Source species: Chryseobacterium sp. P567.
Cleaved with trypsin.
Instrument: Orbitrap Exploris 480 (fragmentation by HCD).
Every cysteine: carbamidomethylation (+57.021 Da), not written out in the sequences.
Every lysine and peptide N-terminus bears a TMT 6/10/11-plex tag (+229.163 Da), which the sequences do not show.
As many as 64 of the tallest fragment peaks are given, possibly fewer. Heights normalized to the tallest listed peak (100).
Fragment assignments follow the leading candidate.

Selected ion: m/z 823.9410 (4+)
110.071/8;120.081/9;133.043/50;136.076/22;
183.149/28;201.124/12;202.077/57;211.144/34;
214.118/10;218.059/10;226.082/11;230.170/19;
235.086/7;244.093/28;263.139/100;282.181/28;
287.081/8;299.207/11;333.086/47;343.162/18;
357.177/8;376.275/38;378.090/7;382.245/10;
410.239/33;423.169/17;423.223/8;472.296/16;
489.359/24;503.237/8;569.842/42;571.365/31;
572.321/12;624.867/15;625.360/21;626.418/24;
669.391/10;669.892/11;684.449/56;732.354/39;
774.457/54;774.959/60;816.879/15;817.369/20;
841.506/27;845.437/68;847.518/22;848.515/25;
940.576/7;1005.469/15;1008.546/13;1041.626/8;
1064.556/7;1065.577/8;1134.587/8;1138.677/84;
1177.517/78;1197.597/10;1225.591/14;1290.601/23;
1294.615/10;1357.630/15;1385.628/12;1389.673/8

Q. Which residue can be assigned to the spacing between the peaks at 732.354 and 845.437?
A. The gap comes to 113.083. The residue that fits is leucine or isoleucine (L/I), residue mass 113.084.

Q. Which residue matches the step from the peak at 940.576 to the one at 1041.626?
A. That is a gap of 101.050, so it matches threonine (T) (residue mass 101.048).

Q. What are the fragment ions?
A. [(376.275, "y1 +K"), (489.359, "y2 +L"), (626.418, "y3 +H"), (841.506, "y5 +SQ"), (940.576, "y6 +V"), (1041.626, "y7 +T"), (1138.677, "y8 +P"), (569.842, "y8^2"), (669.391, "y10^2 +AQ"), (774.457, "y12^2 +PL"), (572.321, "b3 +VNE"), (732.354, "b4 +C"), (845.437, "b5 +I"), (1005.469, "b6 +C"), (1177.517, "b8 +GD"), (1290.601, "b9 +I"), (1389.673, "b10 +V"), (624.867, "y9-18^2"), (625.360, "y9-17^2"), (282.181, "int PLA"), (333.086, "int CGD"), (343.162, "int VNE"), (357.177, "int NEL"), (410.239, "int PLAQ"), (110.071, "immonium H"), (133.043, "immonium C(cam)"), (230.170, "tag ion"), (669.892, "y10^2 isotope"), (774.959, "y12^2 isotope")]

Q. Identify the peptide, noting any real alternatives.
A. VNECICGDIVNELPLAQPTVSQHLK
Match confidence: 99%

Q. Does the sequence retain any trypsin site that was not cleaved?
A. Count: 0.

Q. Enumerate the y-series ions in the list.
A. y1, y2, y3, y5, y6, y7, y8, y10 and y12.

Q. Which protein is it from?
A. Transcriptional regulator, ArsR family (SAMN05421785_11494, A0A1N7QNS4, Chryseobacterium gambrini), residues 38 to 62; it is shared, with other genes numbering 1.